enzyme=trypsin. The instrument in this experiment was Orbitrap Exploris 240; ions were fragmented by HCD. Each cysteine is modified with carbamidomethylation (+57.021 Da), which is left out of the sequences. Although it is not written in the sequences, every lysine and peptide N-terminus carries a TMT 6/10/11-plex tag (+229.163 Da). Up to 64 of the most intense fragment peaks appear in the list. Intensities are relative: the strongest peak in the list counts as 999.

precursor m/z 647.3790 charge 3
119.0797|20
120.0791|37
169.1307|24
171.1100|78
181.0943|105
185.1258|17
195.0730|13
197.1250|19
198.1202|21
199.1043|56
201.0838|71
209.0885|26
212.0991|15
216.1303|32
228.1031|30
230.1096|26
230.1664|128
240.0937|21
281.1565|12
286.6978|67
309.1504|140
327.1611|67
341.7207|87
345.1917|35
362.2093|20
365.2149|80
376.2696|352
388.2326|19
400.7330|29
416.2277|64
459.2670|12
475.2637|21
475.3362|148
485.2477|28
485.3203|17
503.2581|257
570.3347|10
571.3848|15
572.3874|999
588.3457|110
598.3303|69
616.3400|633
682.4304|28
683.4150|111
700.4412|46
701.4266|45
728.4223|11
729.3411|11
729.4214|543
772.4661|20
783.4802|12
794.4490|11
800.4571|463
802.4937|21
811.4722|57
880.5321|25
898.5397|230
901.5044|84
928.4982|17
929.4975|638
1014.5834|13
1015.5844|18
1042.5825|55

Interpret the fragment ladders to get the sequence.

With m/z 647.3790 and charge 3+, the precursor has a neutral mass of 1939.115 Da.

The y series goes from the C-terminus, and its starting value is water plus a proton (19.018):
y1 376.2696: +357.2518 = K(+229.16)
y2 475.3362: +99.0666 = V
y3 572.3874: +97.0512 = P
y4 700.4412: +128.0538 = Q
y6 898.5397: +198.0985 = a gap consistent with P + T
Step from the last y ion to MH+: 1041.58 = an open gap

Beginning at a proton (1.007), read the b ions from the N-terminus:
b1 345.1917: +344.1844 = D with the terminal +229.16
b2 416.2277: +71.0360 = A
b3 503.2581: +87.0304 = S
b4 616.3400: +113.0819 = L/I
b5 729.4214: +113.0814 = L/I
b6 800.4571: +71.0357 = A
b7 929.4975: +129.0404 = E
b8 1042.5825: +113.0850 = L/I

Result: DASLLAEL<gap 198.0985>QPVK, incomplete where a mass is shown. Mass does not tell L from I, so L stands for either.

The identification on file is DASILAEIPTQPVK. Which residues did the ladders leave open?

198.0985 = PT (calculated 198.100)
Calculated mass 1939.140 Da; observed 1939.115 Da.

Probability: 99%
Identified fragments:
| m/z | ion |
|---|---|
| 376.2696 | y1 |
| 475.3362 | y2 |
| 572.3874 | y3 |
| 286.6978 | y3++ |
| 700.4412 | y4 |
| 898.5397 | y6 |
| 345.1917 | b1 |
| 416.2277 | b2 |
| 503.2581 | b3 |
| 616.3400 | b4 |
| 729.4214 | b5 |
| 800.4571 | b6 |
| 929.4975 | b7 |
| 1042.5825 | b8 |
| 682.4304 | y4-H2O |
| 683.4150 | y4-NH3 |
| 783.4802 | y5-H2O |
| 880.5321 | y6-H2O |
| 485.2477 | b3-H2O |
| 598.3303 | b4-H2O |
| 388.2326 | a2 |
| 475.2637 | a3 |
| 588.3457 | a4 |
| 701.4266 | a5 |
| 772.4661 | a6 |
| 901.5044 | a7 |
| 1014.5834 | a8 |
| 169.1307 | int. PV-CO |
| 171.1100 | int. PT-CO |
| 181.0943 | int. PT-H2O |
| 185.1258 | int. LA |
| 197.1250 | int. PV |
| 199.1043 | int. PT |
| 201.0838 | int. AE |
| 212.0991 | int. TQ-H2O |
| 230.1096 | int. TQ |
| 309.1504 | int. PTQ-H2O |
| 327.1611 | int. PTQ |
| 230.1664 | cleaved tag |